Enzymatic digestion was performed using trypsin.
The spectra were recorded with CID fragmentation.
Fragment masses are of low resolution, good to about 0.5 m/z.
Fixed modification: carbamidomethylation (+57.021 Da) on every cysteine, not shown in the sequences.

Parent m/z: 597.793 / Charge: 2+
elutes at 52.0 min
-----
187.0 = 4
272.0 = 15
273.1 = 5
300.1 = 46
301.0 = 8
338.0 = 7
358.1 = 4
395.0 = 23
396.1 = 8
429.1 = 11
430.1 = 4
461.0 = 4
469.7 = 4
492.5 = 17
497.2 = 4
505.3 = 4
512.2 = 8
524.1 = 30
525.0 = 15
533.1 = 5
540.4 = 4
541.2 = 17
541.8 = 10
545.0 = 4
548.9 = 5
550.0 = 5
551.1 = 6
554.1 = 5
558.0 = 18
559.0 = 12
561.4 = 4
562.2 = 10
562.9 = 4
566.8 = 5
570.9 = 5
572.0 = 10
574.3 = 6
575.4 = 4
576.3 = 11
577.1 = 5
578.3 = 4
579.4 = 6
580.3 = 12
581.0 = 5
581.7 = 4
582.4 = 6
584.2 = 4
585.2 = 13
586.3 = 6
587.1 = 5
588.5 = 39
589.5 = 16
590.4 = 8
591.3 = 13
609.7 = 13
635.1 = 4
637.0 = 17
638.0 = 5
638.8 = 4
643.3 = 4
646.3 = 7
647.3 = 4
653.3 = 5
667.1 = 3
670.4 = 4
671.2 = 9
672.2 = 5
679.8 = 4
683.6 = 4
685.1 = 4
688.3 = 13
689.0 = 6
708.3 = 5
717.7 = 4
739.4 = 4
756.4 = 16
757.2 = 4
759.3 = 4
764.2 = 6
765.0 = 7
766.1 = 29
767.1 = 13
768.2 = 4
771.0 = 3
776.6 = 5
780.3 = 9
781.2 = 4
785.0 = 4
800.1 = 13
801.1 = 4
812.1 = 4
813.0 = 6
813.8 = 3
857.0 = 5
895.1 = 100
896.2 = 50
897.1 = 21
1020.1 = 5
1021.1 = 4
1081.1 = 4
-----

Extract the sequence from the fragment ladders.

The precursor ion (m/z 597.793, charge 2+) has a neutral mass of 1193.571 Da.

y series from the C-terminal end, starting value H2O + H+ (19.018):
y2 338.0: +319.0 = a gap consistent with R + Y
y3 395.0: +57.0 = G
y4 524.1: +129.1 = E
y5 637.0: +112.9 = L/I
y6 766.1: +129.1 = E
y7 895.1: +129.0 = E
How far from the last y ion to MH+? 299.5 = a gap consistent with L/I + W

b-ion series, N-terminus onward, starting at 1.007 (a proton):
b2 300.1: +299.1 = a gap consistent with L/I + W
b3 429.1: +129.0 = E
b4 558.0: +128.9 = E
b5 671.2: +113.2 = L/I
b6 800.1: +128.9 = E
b7 857.0: +56.9 = G
b8 1020.1: +163.1 = Y
MH+ - H2O - last b ion: 156.5 = R

Putting the steps together: <gap 299.1>EELEGYR. This is not a full sequence. Read L as L or I.

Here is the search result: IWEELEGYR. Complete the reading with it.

IW weighs 299.163, for the gap of 299.1.
Total: 1193.572 Da calculated, 1193.571 Da from the precursor.

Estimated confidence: confident
Assignments:
mz,ion
272.0,a2+
300.1,b2+
338.0,y2+
395.0,y3+
396.1,y3+ 13C
429.1,b3+
430.1,b3+ 13C
524.1,y4+
541.2,y8++
558.0,b4+
588.5,precursor-H2O++
637.0,y5+
638.0,y5+ 13C
671.2,b5+
766.1,y6+
767.1,y6+ 13C
800.1,b6+
801.1,b6+ 13C
857.0,b7+
895.1,y7+
896.2,y7+ 13C
1020.1,b8+
1021.1,b8+ 13C